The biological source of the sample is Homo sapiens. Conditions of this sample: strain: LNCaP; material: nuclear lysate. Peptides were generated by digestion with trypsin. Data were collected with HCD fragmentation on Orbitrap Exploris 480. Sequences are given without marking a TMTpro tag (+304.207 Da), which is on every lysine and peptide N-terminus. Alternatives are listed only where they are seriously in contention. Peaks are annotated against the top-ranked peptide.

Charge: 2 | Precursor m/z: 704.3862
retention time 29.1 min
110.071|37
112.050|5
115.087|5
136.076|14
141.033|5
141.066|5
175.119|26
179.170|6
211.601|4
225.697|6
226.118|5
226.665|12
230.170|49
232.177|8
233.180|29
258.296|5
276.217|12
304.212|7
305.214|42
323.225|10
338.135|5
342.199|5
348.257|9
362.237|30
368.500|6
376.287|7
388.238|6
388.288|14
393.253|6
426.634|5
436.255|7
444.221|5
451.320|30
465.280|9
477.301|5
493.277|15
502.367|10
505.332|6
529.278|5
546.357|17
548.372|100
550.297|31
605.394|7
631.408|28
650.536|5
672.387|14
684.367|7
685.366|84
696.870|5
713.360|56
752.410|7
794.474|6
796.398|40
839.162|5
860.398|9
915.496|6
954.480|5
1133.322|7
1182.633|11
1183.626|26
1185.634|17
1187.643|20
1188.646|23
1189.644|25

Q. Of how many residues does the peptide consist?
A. 7 residues long.

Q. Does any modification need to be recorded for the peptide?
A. Modified: yes (oxidation on M5).

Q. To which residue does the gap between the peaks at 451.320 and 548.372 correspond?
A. The gap amounts to 97.052; the matching residue is proline (P) at residue mass 97.053.

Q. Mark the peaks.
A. 451.320: y1 +K, 548.372: y2 +P, 915.496: y5 +GYM[Oxidation], 362.237: b1 +G, 493.277: b2 +M, 550.297: b3 +G, 713.360: b4 +Y, 860.398: b5 +M[Oxidation], 631.408: y3-64, 794.474: y4-64, 796.398: b5-64, 465.280: a2, 685.366: a4, 672.387: prec-64(2+), 136.076: imm Y, 305.214: tag ion

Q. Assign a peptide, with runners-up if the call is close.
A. GMGYM[Oxidation]PK, 99%

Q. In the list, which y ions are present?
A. y1, y2 and y5.

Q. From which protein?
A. Coronin-1C (CORO1C, Q9ULV4), residues 316 to 322; number of other genes with the same peptide: 1.

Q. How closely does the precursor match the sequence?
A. The calculated m/z equals 704.3846; accordingly, the error equals +2.2 ppm.